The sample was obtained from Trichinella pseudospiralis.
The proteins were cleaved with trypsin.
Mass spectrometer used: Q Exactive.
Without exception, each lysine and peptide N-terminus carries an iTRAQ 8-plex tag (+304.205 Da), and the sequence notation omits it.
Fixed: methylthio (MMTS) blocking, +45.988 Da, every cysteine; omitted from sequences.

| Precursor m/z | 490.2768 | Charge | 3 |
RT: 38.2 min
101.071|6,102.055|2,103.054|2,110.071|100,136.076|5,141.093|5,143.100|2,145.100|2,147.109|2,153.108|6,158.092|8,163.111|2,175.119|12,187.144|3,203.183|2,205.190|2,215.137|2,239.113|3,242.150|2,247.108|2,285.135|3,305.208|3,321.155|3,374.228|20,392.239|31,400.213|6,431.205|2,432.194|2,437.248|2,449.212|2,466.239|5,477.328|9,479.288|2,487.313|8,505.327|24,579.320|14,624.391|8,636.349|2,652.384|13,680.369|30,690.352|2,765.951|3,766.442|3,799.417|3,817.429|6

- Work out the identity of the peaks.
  {"101.071": "immonium Q", "110.071": "immonium H", "136.076": "immonium Y", "158.092": "y1-17", "175.119": "y1", "187.144": "internal TI-28", "215.137": "internal TI", "239.113": "internal HT", "242.150": "internal IQ", "285.135": "internal FH", "321.155": "y2-17", "392.239": "b1", "400.213": "y6-18(2+)", "449.212": "y3-17", "466.239": "y3", "477.328": "a2", "487.313": "b2-18", "505.327": "b2", "579.320": "y4", "680.369": "y5", "799.417": "y6-18", "817.429": "y6"}

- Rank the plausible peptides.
  SLFHTIQYR
Confidence: near certain